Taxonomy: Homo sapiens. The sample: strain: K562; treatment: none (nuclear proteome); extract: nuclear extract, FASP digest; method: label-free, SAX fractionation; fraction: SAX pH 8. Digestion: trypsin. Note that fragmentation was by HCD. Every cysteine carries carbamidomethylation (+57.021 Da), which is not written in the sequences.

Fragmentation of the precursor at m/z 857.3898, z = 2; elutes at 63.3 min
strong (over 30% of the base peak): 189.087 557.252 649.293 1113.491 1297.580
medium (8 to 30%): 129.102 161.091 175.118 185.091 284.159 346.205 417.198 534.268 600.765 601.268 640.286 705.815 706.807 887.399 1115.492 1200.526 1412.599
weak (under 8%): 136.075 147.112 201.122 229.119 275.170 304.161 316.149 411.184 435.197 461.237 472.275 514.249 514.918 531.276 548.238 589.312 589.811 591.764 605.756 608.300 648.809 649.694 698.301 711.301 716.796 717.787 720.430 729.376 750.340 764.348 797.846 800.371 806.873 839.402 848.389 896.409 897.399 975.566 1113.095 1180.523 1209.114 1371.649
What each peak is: y1 175.118, y2 304.161, y3 435.197, y4 534.268, y6 800.371, y7 887.399, y9 1113.491, y9(2+) 557.252, y10 1200.526, y10(2+) 600.765, y11 1297.580, y11(2+) 649.293, y12 1412.599, y12(2+) 706.807, y14(2+) 806.873, b2 189.087, b4 417.198, b5 514.249, b11 1180.523, b12(2+) 640.286, b13(2+) 705.815, y9-H2O(2+) 548.238, y10-H2O(2+) 591.764, y12-NH3(2+) 698.301, b3-H2O 284.159, b9-H2O 896.409, a2 161.091, precursor-H2O(2+) 848.389, int. PS 185.091, int. SI 201.122, int. ID 229.119, int. SID 316.149, int. PSPE 411.184, y10(2+) 13C 601.268
Putative IDs:
1) TSIDPSPESHEVMER: high
Mods: none
Precursor mass error: -1.5 ppm
Explained intensity: 79%
Source protein: Shugoshin 2 (SGO2, Q562F6)
Taxon: Homo sapiens
Residues the ladder does not order: P7-E8, H10-E11